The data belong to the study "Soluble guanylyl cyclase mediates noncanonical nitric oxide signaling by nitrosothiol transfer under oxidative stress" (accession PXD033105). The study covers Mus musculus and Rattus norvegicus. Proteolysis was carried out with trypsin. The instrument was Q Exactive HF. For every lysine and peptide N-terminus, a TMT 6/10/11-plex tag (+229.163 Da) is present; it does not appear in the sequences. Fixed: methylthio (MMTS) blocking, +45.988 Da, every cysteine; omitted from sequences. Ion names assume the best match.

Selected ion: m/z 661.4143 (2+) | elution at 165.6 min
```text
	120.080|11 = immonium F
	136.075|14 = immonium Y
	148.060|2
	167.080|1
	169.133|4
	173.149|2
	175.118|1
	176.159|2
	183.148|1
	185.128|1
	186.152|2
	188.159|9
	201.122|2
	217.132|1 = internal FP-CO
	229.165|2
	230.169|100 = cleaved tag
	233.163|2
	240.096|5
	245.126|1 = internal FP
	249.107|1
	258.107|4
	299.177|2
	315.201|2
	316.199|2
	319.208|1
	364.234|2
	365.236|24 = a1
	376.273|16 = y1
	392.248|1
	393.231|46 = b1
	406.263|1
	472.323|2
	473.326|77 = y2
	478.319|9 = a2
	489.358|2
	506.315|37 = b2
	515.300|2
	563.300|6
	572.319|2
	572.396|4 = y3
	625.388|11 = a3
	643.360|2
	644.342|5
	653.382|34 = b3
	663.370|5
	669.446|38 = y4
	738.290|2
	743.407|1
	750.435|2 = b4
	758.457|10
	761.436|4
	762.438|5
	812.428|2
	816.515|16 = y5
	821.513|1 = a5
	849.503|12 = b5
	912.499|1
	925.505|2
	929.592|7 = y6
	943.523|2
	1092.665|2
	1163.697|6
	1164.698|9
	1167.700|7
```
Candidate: YLFPVPK, 0.99
Modifications: only the fixed ones; Elemental formula: C61[13C]8H106N10[15N]2O13; Calculated mass: 1320.8211 Da; Precursor error: -5.4 ppm; Matched intensity: 78%; Precursor neutral mass: 1320.814 Da